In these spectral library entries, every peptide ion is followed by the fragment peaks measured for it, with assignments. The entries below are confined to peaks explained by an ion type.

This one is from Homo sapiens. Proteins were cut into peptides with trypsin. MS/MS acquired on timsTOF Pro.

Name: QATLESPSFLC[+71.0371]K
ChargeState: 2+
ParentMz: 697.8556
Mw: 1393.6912
m_z: [284.125,321.160,612.294,613.285,651.318,765.393,852.428,963.458,981.468,1094.546,1195.595]
relInt: [23,23,23,32,49,98,80,29,100,40,40]
annotation: ["b3-NH3","y2","b6-H2O","b6-NH3","y5-NH3","y6","y7","y8-H2O","y8","y9","y10"]
Reliability: near certain

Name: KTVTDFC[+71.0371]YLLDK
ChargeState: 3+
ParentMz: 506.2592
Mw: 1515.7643
m_z: [262.138,338.120,375.226,412.261,417.199,488.312,527.282,545.294,594.794,651.372,674.354,692.361,825.415]
relInt: [22,16,60,12,13,60,13,90,30,78,35,100,85]
annotation: ["y2","int(C[+71.0371]Y)","y3","b4-H2O","int(TVTD)","y4","b5-H2O","b5","y9 2+","y5","b6-H2O","b6","y6"]
Reliability: near certain

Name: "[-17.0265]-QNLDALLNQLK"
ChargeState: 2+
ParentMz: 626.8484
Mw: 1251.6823
m_z: [226.085,260.200,300.158,311.174,322.140,339.168,341.217,370.243,371.232,388.257,413.238,437.167,454.194,485.272,497.238,502.300,507.218,508.206,525.233,598.357,615.384,638.314,711.449,728.466,782.474,799.503,896.507,914.530,993.490]
relInt: [2,5,3,16,3,22,3,6,6,8,4,13,79,12,5,46,4,6,40,11,100,12,7,75,3,39,6,43,4]
annotation: ["b2","y2","int(LDA)","a3","b3-NH3","b3","int(LLN)","y3-H2O","y3-NH3","y3","int(LDAL)","b4-NH3","b4","y4-NH3","a5","y4","b5-H2O","b5-NH3","b5","y5-NH3","y5","b6","y6-NH3","y6","y7-NH3","y7","y8-H2O","y8","b9"]
Reliability: near certain

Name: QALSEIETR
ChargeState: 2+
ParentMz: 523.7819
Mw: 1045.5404
m_z: [259.141,276.168,296.162,313.189,382.210,383.196,387.199,388.185,405.209,459.208,501.272,511.252,512.235,518.293,624.337,629.326,647.336,716.355,734.368,753.379,829.448,847.451,918.488]
relInt: [4,13,5,3,2,4,3,2,12,2,2,8,2,39,3,9,32,7,100,5,4,66,21]
annotation: ["y2-NH3","y2","b3-NH3","b3","b4-H2O","b4-NH3","y3-H2O","y3-NH3","y3","int(SEIE)","y4-NH3","b5-H2O","b5-NH3","y4","b6-H2O","y5-H2O","y5","y6-H2O","y6","b7-H2O","y7-H2O","y7","y8"]
Reliability: near certain